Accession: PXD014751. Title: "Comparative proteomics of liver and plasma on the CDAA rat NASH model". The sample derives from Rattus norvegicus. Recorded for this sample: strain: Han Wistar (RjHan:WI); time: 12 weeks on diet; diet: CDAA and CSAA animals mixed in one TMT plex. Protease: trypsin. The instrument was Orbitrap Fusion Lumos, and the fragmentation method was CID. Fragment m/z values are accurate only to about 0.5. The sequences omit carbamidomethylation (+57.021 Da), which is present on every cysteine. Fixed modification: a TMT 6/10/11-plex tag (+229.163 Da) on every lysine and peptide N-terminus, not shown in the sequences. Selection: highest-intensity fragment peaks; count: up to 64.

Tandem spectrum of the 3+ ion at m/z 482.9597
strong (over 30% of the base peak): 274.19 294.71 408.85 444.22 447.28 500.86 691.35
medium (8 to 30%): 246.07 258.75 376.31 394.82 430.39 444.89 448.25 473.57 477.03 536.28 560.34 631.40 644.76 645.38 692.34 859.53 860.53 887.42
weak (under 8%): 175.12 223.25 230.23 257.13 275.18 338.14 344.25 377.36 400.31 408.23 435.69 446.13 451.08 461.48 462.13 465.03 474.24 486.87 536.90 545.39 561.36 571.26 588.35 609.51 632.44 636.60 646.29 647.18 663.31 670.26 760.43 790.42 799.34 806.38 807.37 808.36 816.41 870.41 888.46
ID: RSDVEAIAK
Est. probability: 99%
Competing matches: none close
Mods: only the fixed ones
Molecular formula: C57[13C]8H113N15[15N]2O19
Theoretical neutral mass: 1445.8608 Da
Bonds covered: 6 of 8
Taxon: Rattus norvegicus
Precursor neutral mass: 1445.857 Da
Identified fragments: 294.71 b3^2+ | 344.25 b4^2+ | 376.31 y1 | 377.36 y1 13C | 408.85 b5^2+ | 430.39 y6^2+ | 444.22 b6^2+ | 447.28 y2 | 448.25 y2 13C | 477.03 p-18^3+ | 500.86 b7^2+ | 536.28 b8^2+ | 560.34 y3 | 561.36 y3 13C | 571.26 b3-17 | 588.35 b3 | 631.40 y4 | 632.44 y4 13C | 760.43 y5 | 816.41 b5 | 859.53 y6 | 860.53 y6 13C | 887.42 b6 | 888.46 b6 13C